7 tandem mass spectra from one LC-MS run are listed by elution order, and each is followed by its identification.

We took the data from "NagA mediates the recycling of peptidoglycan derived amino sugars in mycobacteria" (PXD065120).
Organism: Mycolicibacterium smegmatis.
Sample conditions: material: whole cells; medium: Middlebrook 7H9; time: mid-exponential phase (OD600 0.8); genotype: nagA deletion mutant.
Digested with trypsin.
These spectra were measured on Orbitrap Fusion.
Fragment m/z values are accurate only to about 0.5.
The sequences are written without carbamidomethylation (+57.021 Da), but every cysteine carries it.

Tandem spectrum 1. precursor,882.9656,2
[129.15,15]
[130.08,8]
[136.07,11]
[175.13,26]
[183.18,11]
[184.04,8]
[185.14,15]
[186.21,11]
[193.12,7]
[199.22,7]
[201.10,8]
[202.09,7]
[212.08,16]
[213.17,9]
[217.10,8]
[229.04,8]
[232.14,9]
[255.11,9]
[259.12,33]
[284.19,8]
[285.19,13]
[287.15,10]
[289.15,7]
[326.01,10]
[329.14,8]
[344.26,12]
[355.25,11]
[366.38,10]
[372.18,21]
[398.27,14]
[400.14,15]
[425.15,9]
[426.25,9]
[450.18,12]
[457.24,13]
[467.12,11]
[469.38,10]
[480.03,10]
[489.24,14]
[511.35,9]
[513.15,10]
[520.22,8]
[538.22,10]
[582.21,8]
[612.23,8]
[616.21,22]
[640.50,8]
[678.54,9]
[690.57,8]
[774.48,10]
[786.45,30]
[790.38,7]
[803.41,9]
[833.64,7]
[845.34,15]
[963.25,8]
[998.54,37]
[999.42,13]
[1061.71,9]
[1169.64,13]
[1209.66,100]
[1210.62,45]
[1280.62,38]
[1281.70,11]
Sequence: SNGLLAPNPDAQAEVLR (prob. 99%)
PTMs: none
Elemental formula: C75H125N23O26
Precursor mass error: +0.0 ppm
Matched intensity: 47%
Cleavages seen: 8 of 16
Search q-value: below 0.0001
Order not fixed by the main ion series: S1-N2, P7-N8, P9-D10, A11-L16
Identified fragments:
ion	m/z
y1	175.13
y7	786.45
y9	998.54
y11	1209.66
y12	1280.62
b2	202.09
b3	259.12
b4	372.18
b2-NH3	185.14
b4-NH3	355.25
b6-H2O	538.22
a4	344.26
a5	457.24
y9 iso1	999.42
y11 iso1	1210.62
y12 iso1	1281.70

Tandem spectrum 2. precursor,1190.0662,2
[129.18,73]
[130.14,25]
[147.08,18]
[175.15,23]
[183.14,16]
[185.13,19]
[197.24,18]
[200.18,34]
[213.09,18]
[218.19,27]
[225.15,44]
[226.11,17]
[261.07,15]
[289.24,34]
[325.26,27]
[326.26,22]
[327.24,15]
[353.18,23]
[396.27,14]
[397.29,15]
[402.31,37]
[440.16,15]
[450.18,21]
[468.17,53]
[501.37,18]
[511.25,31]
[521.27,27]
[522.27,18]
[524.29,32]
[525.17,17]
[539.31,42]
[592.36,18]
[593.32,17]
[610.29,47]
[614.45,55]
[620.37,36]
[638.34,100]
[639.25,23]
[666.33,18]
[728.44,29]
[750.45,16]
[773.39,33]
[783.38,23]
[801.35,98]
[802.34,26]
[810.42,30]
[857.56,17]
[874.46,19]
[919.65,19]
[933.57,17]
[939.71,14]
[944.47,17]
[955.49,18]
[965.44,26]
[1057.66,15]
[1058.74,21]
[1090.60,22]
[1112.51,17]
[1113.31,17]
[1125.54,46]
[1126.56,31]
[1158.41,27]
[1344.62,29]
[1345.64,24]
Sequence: HSGADAVYPGYGFLSENPDLAAK (prob. 99%)
PTMs: none
Elemental formula: C107H155N27O35
Precursor mass error: -0.0 ppm
Matched intensity: 57%
Cleavages seen: 16 of 22
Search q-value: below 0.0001
Order not fixed by the main ion series: H1-S2, G3-A4, P9-G10, Y11-F13, P18-D19
Identified fragments:
ion	m/z
y1	147.08
y2	218.19
y3	289.24
y4	402.31
y6	614.45
y7	728.44
y8	857.56
y9	944.47
y10	1057.66
b2	225.15
b4	353.18
b5	468.17
b6	539.31
b7	638.34
b8	801.35
b10	955.49
y1-H2O	129.18
y2-H2O	200.18
b5-H2O	450.18
b6-H2O	521.27
b7-H2O	620.37
b8-H2O	783.38
a2	197.24
a4	325.26
a5	440.16
a6	511.25
a8	773.39
b7 iso1	639.25
b8 iso1	802.34

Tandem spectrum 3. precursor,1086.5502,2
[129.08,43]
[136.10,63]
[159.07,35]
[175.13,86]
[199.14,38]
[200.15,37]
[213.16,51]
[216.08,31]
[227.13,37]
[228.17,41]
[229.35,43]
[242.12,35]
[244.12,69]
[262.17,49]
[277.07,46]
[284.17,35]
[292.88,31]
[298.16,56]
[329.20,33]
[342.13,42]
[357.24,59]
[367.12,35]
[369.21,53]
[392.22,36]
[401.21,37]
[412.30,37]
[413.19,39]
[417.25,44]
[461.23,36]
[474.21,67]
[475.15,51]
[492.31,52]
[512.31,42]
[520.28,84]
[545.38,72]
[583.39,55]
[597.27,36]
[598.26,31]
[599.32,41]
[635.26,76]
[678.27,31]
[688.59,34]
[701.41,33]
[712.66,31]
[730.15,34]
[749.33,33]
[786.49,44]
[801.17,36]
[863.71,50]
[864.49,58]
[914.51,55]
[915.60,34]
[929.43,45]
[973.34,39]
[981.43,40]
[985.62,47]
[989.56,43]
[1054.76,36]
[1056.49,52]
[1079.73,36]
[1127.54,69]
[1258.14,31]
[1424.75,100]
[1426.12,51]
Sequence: IGGEYLDPEAAAAGAAAVAAQGAK (prob. 90%)
PTMs: none
Elemental formula: C94H150N26O33
Precursor mass error: -0.0 ppm
Matched intensity: 28%
Cleavages seen: 11 of 23
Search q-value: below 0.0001
Order not fixed by the main ion series: I1-G3, L6-D7, P8-A10, G14-A15, A16-V18, A20-K24
Identified fragments:
ion	m/z
y5	474.21
y6	545.38
y9	786.49
y11	914.51
y12	985.62
y13	1056.49
y14	1127.54
y17	1424.75
b3	228.17
b4	357.24
b5	520.28
y1-H2O	129.08
immonium Y	136.10
y11 iso1	915.60

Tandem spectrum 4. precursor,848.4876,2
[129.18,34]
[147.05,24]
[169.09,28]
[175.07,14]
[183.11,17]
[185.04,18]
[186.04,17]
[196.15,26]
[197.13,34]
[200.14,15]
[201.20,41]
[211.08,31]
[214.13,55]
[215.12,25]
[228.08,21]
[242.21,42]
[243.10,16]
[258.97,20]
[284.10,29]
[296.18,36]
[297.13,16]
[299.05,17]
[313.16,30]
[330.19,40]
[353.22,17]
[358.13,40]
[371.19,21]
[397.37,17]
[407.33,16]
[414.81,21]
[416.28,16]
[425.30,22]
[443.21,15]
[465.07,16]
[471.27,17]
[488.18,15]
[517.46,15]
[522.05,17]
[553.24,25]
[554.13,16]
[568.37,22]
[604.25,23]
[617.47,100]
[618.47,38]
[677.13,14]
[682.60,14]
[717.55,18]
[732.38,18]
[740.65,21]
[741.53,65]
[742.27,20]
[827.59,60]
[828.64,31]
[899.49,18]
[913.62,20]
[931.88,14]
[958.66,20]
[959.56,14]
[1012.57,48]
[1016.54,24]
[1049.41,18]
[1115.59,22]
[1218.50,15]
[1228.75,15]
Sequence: QIAEELGQPLPLFIK (prob. 99%)
PTMs: none
Elemental formula: C80H130N18O22
Precursor mass error: -0.0 ppm
Matched intensity: 39%
Cleavages seen: 8 of 14
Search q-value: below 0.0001
Order not fixed by the main ion series: Q1-I2, E4-L6, P9-L10, P11-L12, F13-I14
Identified fragments:
ion	m/z
y1	147.05
y3	407.33
y5	617.47
y7	827.59
y9	1012.57
b2	242.21
b3	313.16
b7	741.53
y1-H2O	129.18
b3-NH3	296.18
b4-NH3	425.30
b5-H2O	553.24
a2	214.13
y5 iso1	618.47
y7 iso1	828.64

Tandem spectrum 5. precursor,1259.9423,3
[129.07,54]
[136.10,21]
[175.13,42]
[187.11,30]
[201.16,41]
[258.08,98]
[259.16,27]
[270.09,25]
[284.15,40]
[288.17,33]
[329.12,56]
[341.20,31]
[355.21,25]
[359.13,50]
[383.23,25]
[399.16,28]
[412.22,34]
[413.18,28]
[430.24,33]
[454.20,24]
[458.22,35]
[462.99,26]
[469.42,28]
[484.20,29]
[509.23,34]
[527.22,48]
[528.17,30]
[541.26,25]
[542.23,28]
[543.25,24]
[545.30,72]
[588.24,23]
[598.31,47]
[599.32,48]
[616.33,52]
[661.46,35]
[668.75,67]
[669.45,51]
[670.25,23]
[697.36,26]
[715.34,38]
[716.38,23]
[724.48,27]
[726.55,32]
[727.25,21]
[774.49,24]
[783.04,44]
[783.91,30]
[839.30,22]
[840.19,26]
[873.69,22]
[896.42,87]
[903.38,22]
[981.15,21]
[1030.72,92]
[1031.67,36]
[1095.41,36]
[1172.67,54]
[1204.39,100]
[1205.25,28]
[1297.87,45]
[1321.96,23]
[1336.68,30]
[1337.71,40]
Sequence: AGEATDAVIDELADAM(ox)EPGDIIIDGGNALYTDTIRR (prob. 90%)
PTMs: oxidation on M16
Elemental formula: C159H257N43O61S
Precursor mass error: -0.0 ppm
Matched intensity: 40%
Cleavages seen: 14 of 35
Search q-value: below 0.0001
Order not fixed by the main ion series: A1-G2, D6-A7, I9-D14, A15-M16, P18-I22, G25-L29, Y30-R35
Identified fragments:
ion	m/z
y1	175.13
y7++	462.99
y12	1336.68
y13++	726.55
y14++	783.04
y19++	1030.72
y20++	1095.41
y22++	1204.39
b2	129.07
b3	258.08
b4	329.12
b5	430.24
b7	616.33
b8	715.34
b5-H2O	412.22
b6-H2O	527.22
b8-H2O	697.36
a7	588.24
y4 or b6	545.30
immonium Y	136.10
b8 iso1	716.38

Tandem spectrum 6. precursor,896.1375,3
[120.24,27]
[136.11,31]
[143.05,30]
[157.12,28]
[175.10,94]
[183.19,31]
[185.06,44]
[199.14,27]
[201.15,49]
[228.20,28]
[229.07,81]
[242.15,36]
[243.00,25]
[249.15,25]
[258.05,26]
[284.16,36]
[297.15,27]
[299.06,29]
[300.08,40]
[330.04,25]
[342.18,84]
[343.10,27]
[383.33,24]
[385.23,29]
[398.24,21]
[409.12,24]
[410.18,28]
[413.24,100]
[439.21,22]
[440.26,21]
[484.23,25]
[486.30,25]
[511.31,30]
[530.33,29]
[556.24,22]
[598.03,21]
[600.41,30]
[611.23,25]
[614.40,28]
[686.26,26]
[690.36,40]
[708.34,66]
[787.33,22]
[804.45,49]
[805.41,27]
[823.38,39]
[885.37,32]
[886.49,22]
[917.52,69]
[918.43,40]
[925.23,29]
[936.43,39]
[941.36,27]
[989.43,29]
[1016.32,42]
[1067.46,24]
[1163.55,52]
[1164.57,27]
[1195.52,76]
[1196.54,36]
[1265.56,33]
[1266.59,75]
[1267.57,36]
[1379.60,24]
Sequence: GLIQVAANEALDNLTFVINCNLQR (prob. 90%)
PTMs: only the fixed ones
Elemental formula: C116H192N34O37S
Precursor mass error: -0.1 ppm
Matched intensity: 34%
Cleavages seen: 10 of 23
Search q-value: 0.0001
Order not fixed by the main ion series: G1-I3, Q4-V5, A6-D12, N13-T15, N21-Q23
Identified fragments:
ion	m/z
y1	175.10
y4	530.33
y5	690.36
y6	804.45
y7	917.52
y8	1016.32
y9	1163.55
b3	284.16
b5	511.31
b12	1195.52
b17++	885.37
y1-H2O	157.12
y3-H2O	398.24
y6-NH3	787.33
a2	143.05
immonium F	120.24
y6 iso1	805.41
y7 iso1	918.43
y9 iso1	1164.57
b12 iso1	1196.54

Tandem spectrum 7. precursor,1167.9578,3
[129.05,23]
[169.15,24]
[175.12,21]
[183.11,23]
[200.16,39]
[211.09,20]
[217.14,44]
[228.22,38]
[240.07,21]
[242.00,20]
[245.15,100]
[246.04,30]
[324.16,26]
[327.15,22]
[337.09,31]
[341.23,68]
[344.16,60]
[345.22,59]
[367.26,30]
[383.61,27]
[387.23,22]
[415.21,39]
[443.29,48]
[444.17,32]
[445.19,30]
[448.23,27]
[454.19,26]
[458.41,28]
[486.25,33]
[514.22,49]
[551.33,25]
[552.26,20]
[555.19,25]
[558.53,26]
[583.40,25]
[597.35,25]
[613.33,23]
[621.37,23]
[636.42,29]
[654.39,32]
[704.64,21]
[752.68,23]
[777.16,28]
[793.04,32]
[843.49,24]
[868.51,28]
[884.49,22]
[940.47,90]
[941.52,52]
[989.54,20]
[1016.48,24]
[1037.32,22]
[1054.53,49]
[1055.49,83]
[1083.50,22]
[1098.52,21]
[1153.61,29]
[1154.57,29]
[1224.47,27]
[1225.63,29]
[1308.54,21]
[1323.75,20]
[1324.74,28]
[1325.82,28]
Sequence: LGSEPAVVALIAEGENDAVPFVVAVNPAAQDLGLR (prob. 90%)
PTMs: none
Elemental formula: C156H253N41O50
Precursor mass error: +0.0 ppm
Matched intensity: 25%
Cleavages seen: 11 of 34
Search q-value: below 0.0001
Order not fixed by the main ion series: L1-E4, P5-A6, V8-G14, E15-V22, V23-A24, A28-D31, L32-L34
Identified fragments:
ion	m/z
y1	175.12
y4	458.41
y8	843.49
y9	940.47
y10	1054.53
y11	1153.61
y13	1323.75
y21++	1098.52
b4	387.23
b6	555.19
b7	654.39
y3-H2O	327.15
b3-H2O	240.07
b7-H2O	636.42
y12 or b25++	1224.47
y9 iso1	941.52